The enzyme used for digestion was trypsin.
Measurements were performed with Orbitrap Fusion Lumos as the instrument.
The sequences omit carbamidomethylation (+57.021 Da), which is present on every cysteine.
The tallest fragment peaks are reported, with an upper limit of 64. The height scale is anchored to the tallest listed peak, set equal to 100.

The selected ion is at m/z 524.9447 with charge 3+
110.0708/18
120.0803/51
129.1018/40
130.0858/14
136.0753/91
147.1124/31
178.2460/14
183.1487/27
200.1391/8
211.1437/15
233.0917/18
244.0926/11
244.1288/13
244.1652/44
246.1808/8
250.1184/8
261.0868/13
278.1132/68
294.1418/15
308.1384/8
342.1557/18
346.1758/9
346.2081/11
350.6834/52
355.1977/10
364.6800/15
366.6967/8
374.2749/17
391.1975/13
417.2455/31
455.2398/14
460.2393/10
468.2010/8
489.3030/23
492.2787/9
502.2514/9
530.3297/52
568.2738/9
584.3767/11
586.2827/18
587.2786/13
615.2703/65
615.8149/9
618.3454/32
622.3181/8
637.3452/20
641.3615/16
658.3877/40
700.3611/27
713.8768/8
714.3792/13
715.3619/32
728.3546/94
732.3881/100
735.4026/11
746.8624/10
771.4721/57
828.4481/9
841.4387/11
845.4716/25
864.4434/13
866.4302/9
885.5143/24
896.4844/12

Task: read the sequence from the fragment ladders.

The precursor at m/z 524.9447, charge 3+, has a neutral mass of 1571.812 Da.

From the C-terminus, the y series, with water plus one proton (19.018) as its origin:
y1 147.1124: +128.0946 = K
y2 246.1808: +99.0684 = V
y3 374.2749: +128.0941 = K
y4 489.3030: +115.0281 = D
y5 618.3454: +129.0424 = E
y6 732.3881: +114.0427 = N
y7 845.4716: +113.0835 = L/I
Delta (MH+ - last y): 727.35 = an unassigned stretch

Series: b; read from: N-terminus; start: a proton (1.007):
b? 342.1557: +341.1484 = an unassigned stretch
b? 455.2398: +113.0841 = L/I
b? 615.2703: +160.0305 = C(+57.02)
b? 728.3546: +113.0843 = L/I
b? 841.4387: +113.0841 = L/I

Partial sequence: {341.1484}LCLLNEDKVK. I and L are not distinguished.

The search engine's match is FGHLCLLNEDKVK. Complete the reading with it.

The gap of 341.1484 is FGH, calculated 341.149.
Whole peptide: calculated 1571.813 Da, measured 1571.812.

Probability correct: 0.99
Explained peaks: H immonium (110.0708) | F immonium (120.0803) | y1-18 (129.1018) | y1-17 (130.0858) | y1 (147.1124) | y2 (246.1808) | b5^2 (308.1384) | b3 (342.1557) | b6^2 (364.6800) | y6^2 (366.6967) | y3 (374.2749) | b4 (455.2398) | internal GHLC (468.2010) | y4 (489.3030) | a5 (587.2786) | b5 (615.2703) | y5 (618.3454) | a6 (700.3611) | y6-18 (714.3792) | y6-17 (715.3619) | b6 (728.3546) | y6 (732.3881) | y7-17 (828.4481) | b7 (841.4387) | y7 (845.4716)
Apparently also in the isolation window: YNLQLAQAK, 2+, precursor 524.79. Ions: b2 (278.1132) | y3 (346.2081) | b3 (391.1975) | y4 (417.2455) | y5 (530.3297) | y6 (658.3877) | y7 (771.4721) | y8 (885.5143)